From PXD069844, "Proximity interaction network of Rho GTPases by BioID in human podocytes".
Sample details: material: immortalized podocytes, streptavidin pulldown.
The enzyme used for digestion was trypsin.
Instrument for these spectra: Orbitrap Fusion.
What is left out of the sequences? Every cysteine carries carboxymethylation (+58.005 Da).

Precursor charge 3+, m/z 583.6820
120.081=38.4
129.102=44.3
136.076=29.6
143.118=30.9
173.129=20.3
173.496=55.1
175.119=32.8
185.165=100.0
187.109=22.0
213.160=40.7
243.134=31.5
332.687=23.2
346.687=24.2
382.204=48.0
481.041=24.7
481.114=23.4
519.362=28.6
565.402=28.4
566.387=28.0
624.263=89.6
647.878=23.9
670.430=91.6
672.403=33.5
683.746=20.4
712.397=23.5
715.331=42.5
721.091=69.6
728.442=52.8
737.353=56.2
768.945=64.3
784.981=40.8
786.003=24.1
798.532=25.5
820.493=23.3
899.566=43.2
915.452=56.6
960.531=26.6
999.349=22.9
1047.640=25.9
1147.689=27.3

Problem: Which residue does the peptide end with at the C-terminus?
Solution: R, that is, arginine.

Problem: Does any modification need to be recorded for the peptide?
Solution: No, nothing to report.

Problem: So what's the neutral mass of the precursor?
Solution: 1748.024 Da [(m/z − 1.00728) × 3].

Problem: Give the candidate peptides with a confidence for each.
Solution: LVLEFTFTKPVLSVR
Confidence in the match: near certain

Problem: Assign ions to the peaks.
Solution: immonium F = 120.081 | y1 = 175.119 | a2 = 185.165 | b2 = 213.160 | y11^2 = 647.878 | y6 = 670.430 | y12^2 = 712.397 | y13^2 = 768.945 | y7 = 798.532 | y8 = 899.566 | y10 = 1147.689

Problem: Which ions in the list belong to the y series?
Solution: y1, y6, y7, y8, y10, y11, y12 and y13.